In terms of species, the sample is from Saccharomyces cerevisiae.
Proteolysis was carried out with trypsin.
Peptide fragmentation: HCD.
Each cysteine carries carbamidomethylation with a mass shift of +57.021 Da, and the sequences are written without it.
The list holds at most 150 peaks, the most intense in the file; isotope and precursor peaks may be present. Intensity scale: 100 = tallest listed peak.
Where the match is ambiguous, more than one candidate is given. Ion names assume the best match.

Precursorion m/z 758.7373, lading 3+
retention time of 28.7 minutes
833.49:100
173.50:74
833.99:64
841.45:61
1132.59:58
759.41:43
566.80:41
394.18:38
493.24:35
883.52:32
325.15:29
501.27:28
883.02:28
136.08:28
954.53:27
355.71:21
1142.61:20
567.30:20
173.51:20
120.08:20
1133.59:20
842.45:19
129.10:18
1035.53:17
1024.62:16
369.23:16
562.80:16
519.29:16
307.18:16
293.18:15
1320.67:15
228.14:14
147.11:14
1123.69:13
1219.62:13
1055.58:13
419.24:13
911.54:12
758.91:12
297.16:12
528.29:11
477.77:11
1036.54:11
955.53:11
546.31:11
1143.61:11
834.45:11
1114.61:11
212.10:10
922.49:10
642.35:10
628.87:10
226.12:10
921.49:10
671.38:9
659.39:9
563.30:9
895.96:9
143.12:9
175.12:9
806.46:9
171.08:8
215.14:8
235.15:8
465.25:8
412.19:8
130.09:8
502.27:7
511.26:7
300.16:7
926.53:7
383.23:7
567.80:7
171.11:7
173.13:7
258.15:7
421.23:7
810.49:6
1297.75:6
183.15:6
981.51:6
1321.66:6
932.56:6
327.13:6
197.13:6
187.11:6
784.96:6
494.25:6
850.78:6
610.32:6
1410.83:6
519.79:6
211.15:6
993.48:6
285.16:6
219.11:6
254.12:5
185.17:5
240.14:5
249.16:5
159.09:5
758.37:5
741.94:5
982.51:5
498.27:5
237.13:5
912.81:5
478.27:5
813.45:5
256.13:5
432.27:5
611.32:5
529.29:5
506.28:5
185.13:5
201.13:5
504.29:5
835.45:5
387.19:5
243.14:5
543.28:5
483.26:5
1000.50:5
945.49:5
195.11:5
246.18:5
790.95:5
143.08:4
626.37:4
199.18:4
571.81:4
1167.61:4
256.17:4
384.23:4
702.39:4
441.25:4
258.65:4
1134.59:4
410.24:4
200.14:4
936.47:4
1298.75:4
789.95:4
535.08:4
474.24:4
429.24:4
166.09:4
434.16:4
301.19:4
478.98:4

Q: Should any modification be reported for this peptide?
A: No modifications to list.

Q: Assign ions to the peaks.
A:
| m/z | ion |
|---|---|
| 147.11 | y1 |
| 246.18 | y2 |
| 432.27 | y3 |
| 546.31 | y4 |
| 659.39 | y5 |
| 806.46 | y6 |
| 921.49 | y7 |
| 1035.53 | y8 |
| 1132.59 | y9 |
| 566.80 | y9++ |
| 1219.62 | y10 |
| 610.32 | y10++ |
| 1320.67 | y11 |
| 419.24 | b3 |
| 258.65 | b4++ |
| 307.18 | b5++ |
| 355.71 | b6++ |
| 841.45 | b7 |
| 421.23 | b7++ |
| 954.53 | b8 |
| 477.77 | b8++ |
| 1055.58 | b9 |
| 528.29 | b9++ |
| 1142.61 | b10 |
| 571.81 | b10++ |
| 129.10 | y1-H2O |
| 130.09 | y1-NH3 |
| 519.29 | b9-H2O++ |
| 562.80 | b10-H2O++ |
| 235.15 | a2 |
| 813.45 | a7 |
| 926.53 | a8 |
| 1114.61 | a10 |
| 327.13 | internal-PND |
| 120.08 | imm. F |
| 136.08 | imm. Y |
| 159.09 | imm. W |
| 478.27 | b8++ iso1 |
| 519.79 | b9-H2O++ iso1 |
| 563.30 | b10-H2O++ iso1 |
| 567.30 | y9++ iso1 |
| 567.80 | y9++ iso2 |
| 842.45 | b7 iso1 |
| 922.49 | y7 iso1 |
| 955.53 | b8 iso1 |
| 1036.54 | y8 iso1 |
| 1133.59 | y9 iso1 |
| 1134.59 | y9 iso2 |
| 1143.61 | b10 iso1 |
| 1321.66 | y11 iso1 |

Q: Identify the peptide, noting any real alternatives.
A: YVRPPPMLTSPNDFLNWVK, near certain

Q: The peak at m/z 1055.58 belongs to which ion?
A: Peak at m/z 1055.58, assigned b9: the first 9 residues (YVRPPPMLT), charge 1+.